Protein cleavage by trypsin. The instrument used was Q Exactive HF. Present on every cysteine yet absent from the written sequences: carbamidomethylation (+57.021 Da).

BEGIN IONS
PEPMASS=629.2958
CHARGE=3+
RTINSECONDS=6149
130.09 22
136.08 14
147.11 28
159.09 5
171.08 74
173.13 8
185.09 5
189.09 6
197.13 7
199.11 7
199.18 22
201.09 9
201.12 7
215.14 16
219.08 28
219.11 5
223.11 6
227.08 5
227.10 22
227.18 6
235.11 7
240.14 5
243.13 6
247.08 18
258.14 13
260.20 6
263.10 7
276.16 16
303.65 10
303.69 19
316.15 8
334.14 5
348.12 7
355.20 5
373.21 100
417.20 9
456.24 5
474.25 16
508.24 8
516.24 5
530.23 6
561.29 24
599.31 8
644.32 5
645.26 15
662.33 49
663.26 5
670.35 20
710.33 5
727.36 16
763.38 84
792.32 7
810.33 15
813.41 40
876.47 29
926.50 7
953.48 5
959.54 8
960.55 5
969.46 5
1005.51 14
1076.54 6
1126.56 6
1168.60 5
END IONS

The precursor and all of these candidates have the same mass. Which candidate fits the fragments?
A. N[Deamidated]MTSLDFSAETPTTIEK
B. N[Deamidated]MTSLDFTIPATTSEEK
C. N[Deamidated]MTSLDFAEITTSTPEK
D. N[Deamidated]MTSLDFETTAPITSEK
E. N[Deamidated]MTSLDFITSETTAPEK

C, sequence N[Deamidated]MTSLDFAEITTSTPEK. Matched b and y ions stand at 7 for A, 7 for B, 13 for C, 9 for D and 8 for E.

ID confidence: 0.98
Annotated peaks: [(130.09, "y1-NH3"), (147.11, "y1"), (171.08, "int. TS-H2O"), (173.13, "int. SL-CO"), (189.09, "int. TS"), (197.13, "int. IT-H2O"), (199.11, "int. TP"), (201.09, "int. AE"), (201.12, "int. SL"), (215.14, "int. IT"), (219.08, "a2"), (219.11, "int. FA"), (227.10, "int. PE"), (235.11, "int. DF-CO"), (243.13, "int. EI"), (247.08, "b2"), (258.14, "y2-H2O"), (263.10, "int. DF"), (276.16, "y2"), (316.15, "int. SLD"), (348.12, "b3"), (355.20, "y3-H2O"), (373.21, "y3"), (417.20, "int. TSLD"), (456.24, "y4-H2O"), (474.25, "y4"), (530.23, "b5-H2O"), (561.29, "y5"), (644.32, "y6-H2O"), (645.26, "b6-H2O"), (662.33, "y6"), (763.38, "y7"), (792.32, "b7-H2O"), (810.33, "b7"), (876.47, "y8"), (1005.51, "y9"), (1076.54, "y10")]